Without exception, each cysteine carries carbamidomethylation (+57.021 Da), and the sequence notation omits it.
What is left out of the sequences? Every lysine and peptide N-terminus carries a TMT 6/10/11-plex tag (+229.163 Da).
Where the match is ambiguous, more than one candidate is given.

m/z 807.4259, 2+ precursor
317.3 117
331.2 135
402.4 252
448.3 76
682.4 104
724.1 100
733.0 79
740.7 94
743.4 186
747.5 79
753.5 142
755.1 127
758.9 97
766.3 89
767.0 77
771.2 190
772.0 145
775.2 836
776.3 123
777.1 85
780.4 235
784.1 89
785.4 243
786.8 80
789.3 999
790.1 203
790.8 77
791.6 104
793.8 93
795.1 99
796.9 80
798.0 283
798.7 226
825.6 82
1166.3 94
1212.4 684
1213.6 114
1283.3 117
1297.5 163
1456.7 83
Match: TAPGPATTQAGDAAR (very likely, 90%)
Modifications: only the fixed ones | Theoretical neutral mass: 1612.8372 Da | Intensity explained: 38% | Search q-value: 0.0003 | From protein: Synaptogyrin-3 (SYNGR3, O43761) | Precursor neutral mass: 1612.837 Da | Residues the ladder does not order: P3-A6, T8-D12, A13-R15
What each peak is:
* 317.3 = y3
* 789.3 = y8
* 1212.4 = y13
* 1283.3 = y14
* 331.2 = b1
* 724.1 = b6
* 825.6 = b7
* 1297.5 = b12
* 771.2 = y8-H2O
* 790.1 = y8 isotope

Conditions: The analysed material came from Homo sapiens. Experimental condition: run type: fraction series; material: hiPSC-derived pancreatic endocrine cells and adult pancreatic islets (mixed in TMT pool); extract: basic pH reversed-phase peptide fraction. Peptides were generated by digestion with trypsin. Spectra were acquired by CID fragmentation; the instrument was Orbitrap Fusion. The fragment scans are low resolution (about ±0.5 m/z).